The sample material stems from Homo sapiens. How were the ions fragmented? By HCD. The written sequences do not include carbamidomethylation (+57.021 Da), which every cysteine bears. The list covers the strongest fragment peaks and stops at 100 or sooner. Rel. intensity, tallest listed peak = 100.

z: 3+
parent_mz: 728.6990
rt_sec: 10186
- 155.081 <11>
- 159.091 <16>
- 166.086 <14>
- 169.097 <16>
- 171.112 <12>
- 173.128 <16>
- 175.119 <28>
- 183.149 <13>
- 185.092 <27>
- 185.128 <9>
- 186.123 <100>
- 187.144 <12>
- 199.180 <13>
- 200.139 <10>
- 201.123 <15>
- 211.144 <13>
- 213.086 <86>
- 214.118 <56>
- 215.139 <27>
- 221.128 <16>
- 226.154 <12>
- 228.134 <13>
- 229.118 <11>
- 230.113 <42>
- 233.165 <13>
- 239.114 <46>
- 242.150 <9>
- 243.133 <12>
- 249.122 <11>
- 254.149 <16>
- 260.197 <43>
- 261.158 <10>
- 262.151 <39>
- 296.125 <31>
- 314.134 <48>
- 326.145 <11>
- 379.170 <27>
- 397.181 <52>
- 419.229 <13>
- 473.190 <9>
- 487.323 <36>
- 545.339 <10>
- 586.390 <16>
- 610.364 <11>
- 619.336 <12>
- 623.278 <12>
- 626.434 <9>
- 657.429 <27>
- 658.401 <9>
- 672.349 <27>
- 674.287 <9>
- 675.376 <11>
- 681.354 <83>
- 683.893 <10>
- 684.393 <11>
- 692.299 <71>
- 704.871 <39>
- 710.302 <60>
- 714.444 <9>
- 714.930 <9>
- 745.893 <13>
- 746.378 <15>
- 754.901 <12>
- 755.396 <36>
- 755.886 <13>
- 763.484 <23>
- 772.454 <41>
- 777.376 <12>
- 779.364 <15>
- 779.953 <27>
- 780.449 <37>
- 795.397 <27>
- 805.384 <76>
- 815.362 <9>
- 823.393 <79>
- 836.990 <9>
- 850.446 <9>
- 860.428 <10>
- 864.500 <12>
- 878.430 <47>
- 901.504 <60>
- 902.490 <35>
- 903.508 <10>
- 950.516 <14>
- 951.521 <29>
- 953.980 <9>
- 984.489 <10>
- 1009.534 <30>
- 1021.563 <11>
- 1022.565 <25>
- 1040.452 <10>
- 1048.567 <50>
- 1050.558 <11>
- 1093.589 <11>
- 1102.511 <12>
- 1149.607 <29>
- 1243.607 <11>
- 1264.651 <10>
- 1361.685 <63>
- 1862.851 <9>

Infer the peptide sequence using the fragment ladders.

Taking the precursor at m/z 728.6990 with its charge of 3+, we get a neutral mass of 2183.075 Da.

The y-ion series, read from the C-terminus, with a start of 19.018 (water plus a proton):
y2 260.197: +241.179 = possibly K + L/I
y4 487.323: +227.126 = possibly A + R, or L/I + N, or Q + V
y5 586.390: +99.067 = V
y6 657.429: +71.039 = A
y7 772.454: +115.025 = D
y8 901.504: +129.050 = E
y9 1048.567: +147.063 = F
y10 1149.607: +101.040 = T
y11 1264.651: +115.044 = D
y12 1361.685: +97.034 = P
MH+ - last y ion: 822.40 = a stretch of undetermined residues

The b ladder begins at 1.007 (a proton) and is read from the N-terminus:
b2 239.114: +238.107 = possibly H + T
b3 326.145: +87.031 = S
b4 397.181: +71.036 = A
b6 623.278: +226.097 = possibly E + P
b7 710.302: +87.024 = S
b8 823.393: +113.091 = L/I

These singly charged ions give only part of the sequence: <gap 238.107>SA<gap 226.097>SLPDTFEDAV<gap 227.126><gap 241.179>. Each L may be isoleucine.

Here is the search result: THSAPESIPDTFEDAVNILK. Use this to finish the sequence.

238.107: TH, 238.107 by calculation
226.097: PE, 226.095 by calculation
227.126: NI, 227.127 by calculation
241.179: LK, 241.179 by calculation
Total: 2183.075 Da calculated, 2183.075 Da from the precursor.

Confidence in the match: 99%
Explained peaks: 260.20 = y2+, 187.14 = y3++, 487.32 = y4+, 586.39 = y5+, 657.43 = y6+, 772.45 = y7+, 901.50 = y8+, 1048.57 = y9+, 1149.61 = y10+, 1264.65 = y11+, 1361.69 = y12+, 681.35 = y12++, 239.11 = b2+, 326.15 = b3+, 397.18 = b4+, 623.28 = b6+, 710.30 = b7+, 823.39 = b8+, 672.35 = y12-H2O++, 379.17 = b4-H2O+, 692.30 = b7-H2O+, 805.38 = b8-H2O+, 795.40 = a8+, 296.13 = internal PES-H2O, 314.13 = internal PES